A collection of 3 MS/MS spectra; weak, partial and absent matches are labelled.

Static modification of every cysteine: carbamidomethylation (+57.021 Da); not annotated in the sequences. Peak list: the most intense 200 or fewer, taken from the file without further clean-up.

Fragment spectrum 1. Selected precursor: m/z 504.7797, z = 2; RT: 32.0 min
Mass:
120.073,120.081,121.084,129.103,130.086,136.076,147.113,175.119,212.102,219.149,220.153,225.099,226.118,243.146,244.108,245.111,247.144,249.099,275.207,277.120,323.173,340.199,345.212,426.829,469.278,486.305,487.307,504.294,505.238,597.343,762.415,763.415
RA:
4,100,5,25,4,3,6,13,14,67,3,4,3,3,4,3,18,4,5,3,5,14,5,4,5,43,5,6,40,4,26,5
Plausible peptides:
- FVFEPNKK [more likely than not]
Fragment matches: 147.113 y(1), 275.207 y(2), 486.305 y(4), 762.415 y(6), 247.144 b(2), 129.103 y(1)-H2O, 130.086 y(1)-NH3, 469.278 y(4)-NH3, 597.343 y(5)-H2O, 219.149 a(2), 212.102 PN internal, 243.146 NK internal, 277.120 FE internal, 340.199 PNK internal, 120.081 immonium F, 121.084 immonium F iso1, 220.153 a(2) iso1, 487.307 y(4) iso1, 763.415 y(6) iso1

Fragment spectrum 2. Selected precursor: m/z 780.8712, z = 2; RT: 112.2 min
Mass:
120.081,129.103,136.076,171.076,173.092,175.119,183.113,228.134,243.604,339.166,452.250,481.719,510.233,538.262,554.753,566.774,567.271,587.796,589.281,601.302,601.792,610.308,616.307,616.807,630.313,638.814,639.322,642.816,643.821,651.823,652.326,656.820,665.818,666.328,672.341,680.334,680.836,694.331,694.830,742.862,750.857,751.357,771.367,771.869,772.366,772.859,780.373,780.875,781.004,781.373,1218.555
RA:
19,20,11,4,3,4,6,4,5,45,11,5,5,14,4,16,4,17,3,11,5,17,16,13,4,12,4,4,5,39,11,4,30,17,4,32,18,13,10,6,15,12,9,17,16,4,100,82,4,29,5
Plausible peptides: unknown

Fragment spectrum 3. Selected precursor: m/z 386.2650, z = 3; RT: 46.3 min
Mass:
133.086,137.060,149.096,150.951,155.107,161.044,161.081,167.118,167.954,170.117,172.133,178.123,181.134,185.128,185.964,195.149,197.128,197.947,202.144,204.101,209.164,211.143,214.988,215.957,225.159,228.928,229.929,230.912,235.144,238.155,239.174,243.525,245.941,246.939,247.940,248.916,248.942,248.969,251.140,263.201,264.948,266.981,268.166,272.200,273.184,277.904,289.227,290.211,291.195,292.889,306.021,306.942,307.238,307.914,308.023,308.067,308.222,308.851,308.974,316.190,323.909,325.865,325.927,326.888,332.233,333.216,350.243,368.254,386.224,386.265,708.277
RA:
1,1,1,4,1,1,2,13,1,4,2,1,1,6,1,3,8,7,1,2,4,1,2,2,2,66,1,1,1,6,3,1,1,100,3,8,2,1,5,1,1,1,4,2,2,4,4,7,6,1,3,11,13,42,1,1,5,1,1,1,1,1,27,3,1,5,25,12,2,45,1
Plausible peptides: none found

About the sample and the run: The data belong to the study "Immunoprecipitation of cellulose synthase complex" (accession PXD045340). Taxon: Arabidopsis thaliana. The study looks for proteins that interact with the cellulose synthase complex in Arabidopsis. It uses GFP-Trap co-immunoprecipitation from seedlings expressing YFP-CESA6 as bait, with a plasma membrane marker, LTi6b-GFP, as the control, followed by LC-MS/MS. 10-day-old seedlings homogenised in Co-IP buffer; 5 mg protein incubated with GFP-Trap A beads, washed, on-bead trypsin digestion with DTT reduction and iodoacetamide alkylation; LC-MS/MS on Q Exactive; Proteome Discoverer 2.4 search. The sample: material: seedlings; genotype: expressing LTi6b-GFP; treatment: control bait LTi6b-GFP; time: 10 days old; extract: GFP-Trap immunoprecipitation, on-bead trypsin digest. Peptides were generated by digestion with trypsin. The instrument in this experiment was Q Exactive; ions were fragmented by HCD.